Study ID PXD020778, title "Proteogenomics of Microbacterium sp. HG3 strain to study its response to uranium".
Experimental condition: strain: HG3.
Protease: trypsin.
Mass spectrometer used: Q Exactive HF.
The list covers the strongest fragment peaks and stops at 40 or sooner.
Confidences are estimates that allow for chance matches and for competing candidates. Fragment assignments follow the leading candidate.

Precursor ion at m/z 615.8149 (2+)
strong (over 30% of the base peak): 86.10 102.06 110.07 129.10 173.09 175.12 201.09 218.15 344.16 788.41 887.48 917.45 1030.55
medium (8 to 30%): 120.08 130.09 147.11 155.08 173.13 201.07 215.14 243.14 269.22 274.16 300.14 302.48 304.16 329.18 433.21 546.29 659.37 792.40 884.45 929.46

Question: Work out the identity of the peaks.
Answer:
| m/z | ion |
|---|---|
| 175.12 | y1 +R |
| 304.16 | y2 +E |
| 433.21 | y3 +E |
| 546.29 | y4 +L |
| 659.37 | y5 +L |
| 788.41 | y6 +E |
| 917.45 | y7 +E |
| 1030.55 | y8 +L |
| 201.09 | b2 +AE |
| 173.09 | a2 |
| 215.14 | internal EL-CO |
| 243.14 | internal EL |
| 86.10 | imm L/I |
| 102.06 | imm E |

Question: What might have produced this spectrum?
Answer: AELEELLEER
Conf.: 0.99